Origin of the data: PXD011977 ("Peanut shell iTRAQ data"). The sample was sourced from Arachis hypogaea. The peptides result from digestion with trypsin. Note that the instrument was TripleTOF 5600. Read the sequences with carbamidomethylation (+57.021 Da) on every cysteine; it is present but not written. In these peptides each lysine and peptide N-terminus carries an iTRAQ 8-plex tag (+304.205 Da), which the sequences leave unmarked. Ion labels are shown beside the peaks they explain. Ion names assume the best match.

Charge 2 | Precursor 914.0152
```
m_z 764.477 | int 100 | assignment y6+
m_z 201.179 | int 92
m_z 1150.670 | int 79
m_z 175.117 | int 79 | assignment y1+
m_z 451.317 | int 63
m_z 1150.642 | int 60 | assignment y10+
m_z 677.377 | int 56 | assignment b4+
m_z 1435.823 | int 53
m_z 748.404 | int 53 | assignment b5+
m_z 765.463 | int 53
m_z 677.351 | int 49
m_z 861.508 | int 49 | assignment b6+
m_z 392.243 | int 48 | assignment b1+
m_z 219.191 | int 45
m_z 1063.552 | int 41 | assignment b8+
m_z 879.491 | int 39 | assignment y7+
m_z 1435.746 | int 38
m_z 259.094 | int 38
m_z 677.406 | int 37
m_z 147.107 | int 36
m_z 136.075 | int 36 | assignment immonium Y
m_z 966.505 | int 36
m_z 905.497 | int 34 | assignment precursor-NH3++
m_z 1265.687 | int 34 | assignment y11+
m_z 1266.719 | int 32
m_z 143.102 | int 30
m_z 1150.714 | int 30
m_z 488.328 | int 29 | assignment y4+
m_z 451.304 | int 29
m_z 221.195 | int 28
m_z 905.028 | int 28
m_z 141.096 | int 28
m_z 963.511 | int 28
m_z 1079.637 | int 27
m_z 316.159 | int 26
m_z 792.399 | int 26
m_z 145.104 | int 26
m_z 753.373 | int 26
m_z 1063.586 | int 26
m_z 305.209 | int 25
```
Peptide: SGLDAISDIYSILR (0.99)
Modified residues: only the fixed ones; Molecular formula: C74[13C]7H135N20[15N]O26; Monoisotopic mass: 1826.0092 Da; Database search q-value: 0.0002; Order taken from the database: G2-L3, I9-Y10, S11-L13